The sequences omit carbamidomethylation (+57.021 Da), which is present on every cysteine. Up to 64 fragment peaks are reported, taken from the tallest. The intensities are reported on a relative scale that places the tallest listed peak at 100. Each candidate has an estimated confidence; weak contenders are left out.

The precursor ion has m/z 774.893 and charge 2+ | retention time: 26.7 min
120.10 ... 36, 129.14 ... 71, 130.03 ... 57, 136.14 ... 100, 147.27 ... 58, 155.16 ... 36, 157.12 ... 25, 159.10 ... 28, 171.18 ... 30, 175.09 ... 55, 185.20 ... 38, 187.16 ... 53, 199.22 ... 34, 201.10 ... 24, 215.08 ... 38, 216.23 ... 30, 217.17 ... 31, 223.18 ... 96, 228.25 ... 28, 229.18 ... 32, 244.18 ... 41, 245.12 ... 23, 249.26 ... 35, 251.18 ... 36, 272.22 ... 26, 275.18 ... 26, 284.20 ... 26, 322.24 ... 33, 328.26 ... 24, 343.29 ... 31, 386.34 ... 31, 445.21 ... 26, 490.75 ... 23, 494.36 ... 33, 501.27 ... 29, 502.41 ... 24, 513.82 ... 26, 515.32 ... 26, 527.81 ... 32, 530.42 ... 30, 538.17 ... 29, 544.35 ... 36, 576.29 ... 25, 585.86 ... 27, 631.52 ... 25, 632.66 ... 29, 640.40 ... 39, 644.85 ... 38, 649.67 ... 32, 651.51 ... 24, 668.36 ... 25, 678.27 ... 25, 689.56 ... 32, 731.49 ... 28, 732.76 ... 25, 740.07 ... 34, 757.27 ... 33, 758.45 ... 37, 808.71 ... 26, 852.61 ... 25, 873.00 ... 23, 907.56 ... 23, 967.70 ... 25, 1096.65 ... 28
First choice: SYTTEDYTSIIKK
Conf.: very strong
PTMs: none | Molecular formula: C69H109N15O25 | Calculated monoisotopic mass: 1547.7719 Da | Matched intensity: 25% | Bond coverage: 9 of 12 | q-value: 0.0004 | Neutral mass: 1547.771 Da | Order taken from the database: T8-S9
Fragment assignments: 129.14 [y1-H2O+], 136.14 [imm Y], 147.27 [y1+], 223.18 [a2+], 251.18 [b2+], 275.18 [y2+], 501.27 [y4+], 689.56 [y6+], 731.49 [y12++], 852.61 [y7+], 967.70 [y8+], 1096.65 [y9+]

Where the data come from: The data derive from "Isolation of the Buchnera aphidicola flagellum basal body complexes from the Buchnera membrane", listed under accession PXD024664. The sample was taken from Buchnera aphidicola str. APS (Acyrthosiphon pisum). Sample details: strain: APS (symbiont of Acyrthosiphon pisum); material: Buchnera cells isolated from pea aphids; host: Acyrthosiphon pisum line LSR1, 4th instar. The peptides result from digestion with trypsin. Analysis was carried out on Orbitrap Fusion. The fragment scans are low resolution (about ±0.5 m/z).